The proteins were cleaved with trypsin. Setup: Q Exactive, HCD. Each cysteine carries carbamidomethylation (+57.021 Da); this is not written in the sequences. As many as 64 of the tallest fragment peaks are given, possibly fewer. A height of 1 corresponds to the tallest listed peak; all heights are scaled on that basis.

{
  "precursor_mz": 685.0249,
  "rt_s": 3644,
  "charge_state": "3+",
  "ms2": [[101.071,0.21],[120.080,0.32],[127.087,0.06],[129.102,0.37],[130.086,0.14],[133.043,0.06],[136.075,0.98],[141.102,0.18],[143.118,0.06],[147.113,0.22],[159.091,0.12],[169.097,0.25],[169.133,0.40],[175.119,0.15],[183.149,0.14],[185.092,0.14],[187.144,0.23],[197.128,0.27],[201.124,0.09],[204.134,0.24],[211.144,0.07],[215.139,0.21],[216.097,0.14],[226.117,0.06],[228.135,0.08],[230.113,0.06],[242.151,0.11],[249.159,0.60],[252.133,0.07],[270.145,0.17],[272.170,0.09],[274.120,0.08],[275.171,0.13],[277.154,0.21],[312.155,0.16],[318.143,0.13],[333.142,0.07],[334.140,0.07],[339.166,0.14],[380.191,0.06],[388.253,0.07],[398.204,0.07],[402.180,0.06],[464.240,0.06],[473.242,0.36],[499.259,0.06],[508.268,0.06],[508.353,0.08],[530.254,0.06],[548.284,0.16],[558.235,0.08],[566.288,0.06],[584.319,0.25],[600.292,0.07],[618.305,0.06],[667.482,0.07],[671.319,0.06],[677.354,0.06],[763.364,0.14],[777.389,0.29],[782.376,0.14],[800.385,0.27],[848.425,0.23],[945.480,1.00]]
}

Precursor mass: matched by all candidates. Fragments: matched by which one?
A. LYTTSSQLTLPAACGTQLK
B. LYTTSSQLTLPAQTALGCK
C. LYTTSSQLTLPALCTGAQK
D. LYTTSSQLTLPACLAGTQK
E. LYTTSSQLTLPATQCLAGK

It's E: LYTTSSQLTLPATQCLAGK. Matched b and y fragment ions: 8 for A, 8 for B, 8 for C, 8 for D and 11 for E.

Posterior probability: 99%
Fragment annotation: 101.071: imm Q | 129.102: y1-18 | 130.086: y1-17 | 133.043: imm C(cam) | 136.075: imm Y | 141.102: int(PA-28) | 147.113: y1 | 169.097: int(PA) | 183.149: int(LP-28) | 187.144: int(LT-28) | 197.128: int(LT-18) | 204.134: y2 | 211.144: int(LP) | 215.139: int(LT) | 216.097: int(SQ) | 230.113: int(TQ) | 242.151: int(QL) | 249.159: a2 | 252.133: int(PAT-18) | 270.145: int(PAT) | 274.120: int(CL) | 275.171: y3 | 277.154: b2 | 380.191: y7-18^2+ | 388.253: y4 | 398.204: int(PATQ) | 402.180: int(QCL) | 464.240: y9-18^2+ | 473.242: y9^2+ | 548.284: y5 | 558.235: int(PATQC) | 566.288: b5 | 671.319: int(PATQCL) | 763.364: b7-18 | 777.389: y7 | 848.425: y8 | 945.480: y9